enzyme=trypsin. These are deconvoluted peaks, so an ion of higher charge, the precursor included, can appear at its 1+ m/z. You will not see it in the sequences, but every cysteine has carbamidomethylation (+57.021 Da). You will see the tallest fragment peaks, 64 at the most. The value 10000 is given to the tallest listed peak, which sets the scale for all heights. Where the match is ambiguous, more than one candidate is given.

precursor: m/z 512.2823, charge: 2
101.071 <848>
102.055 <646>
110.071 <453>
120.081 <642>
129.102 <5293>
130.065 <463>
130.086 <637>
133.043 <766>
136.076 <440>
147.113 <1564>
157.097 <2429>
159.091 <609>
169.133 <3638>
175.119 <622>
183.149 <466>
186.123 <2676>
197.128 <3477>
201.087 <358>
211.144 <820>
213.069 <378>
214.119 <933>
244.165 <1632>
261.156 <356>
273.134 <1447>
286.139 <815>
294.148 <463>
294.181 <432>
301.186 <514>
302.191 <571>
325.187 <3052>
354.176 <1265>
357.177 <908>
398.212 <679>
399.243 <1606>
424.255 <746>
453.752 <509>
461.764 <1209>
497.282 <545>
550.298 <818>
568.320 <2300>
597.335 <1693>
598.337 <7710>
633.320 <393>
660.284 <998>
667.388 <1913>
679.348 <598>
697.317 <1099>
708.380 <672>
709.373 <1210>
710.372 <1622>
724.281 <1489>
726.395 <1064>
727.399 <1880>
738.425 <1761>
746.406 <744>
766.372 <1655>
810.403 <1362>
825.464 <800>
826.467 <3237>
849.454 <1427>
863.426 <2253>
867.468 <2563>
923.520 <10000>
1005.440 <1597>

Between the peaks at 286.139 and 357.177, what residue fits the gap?
The peaks are 71.038 apart, matching alanine (A) with residue mass 71.037.

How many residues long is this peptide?
A total of 11 residues.

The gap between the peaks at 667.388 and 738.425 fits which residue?
The match is alanine (A): gap 71.037, residue mass 71.037.

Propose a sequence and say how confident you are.
GVEAVAVHGGK (very high)

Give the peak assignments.
129.102: a2+ | 186.123: y2-H2O+ | 867.468: y9+ | 157.097: b2+ | 568.320: y6+ | 667.388: y7+ | 738.425: y8+ | 147.113: y1+ | 849.454: y9-H2O+ | 357.177: b4+ | 286.139: b3+ | 398.212: y4+ | 102.055: imm(E) | 130.086: y1-NH3+ | 497.282: y5+ | 110.071: imm(H) | 261.156: y3+

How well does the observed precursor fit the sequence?
Against the calculated m/z of 512.2827, the error is -0.8 ppm.

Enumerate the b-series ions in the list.
b2, b3 and b4.

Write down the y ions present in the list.
y1, y3, y4, y5, y6, y7, y8 and y9.

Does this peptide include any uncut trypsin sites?
The peptide contains none.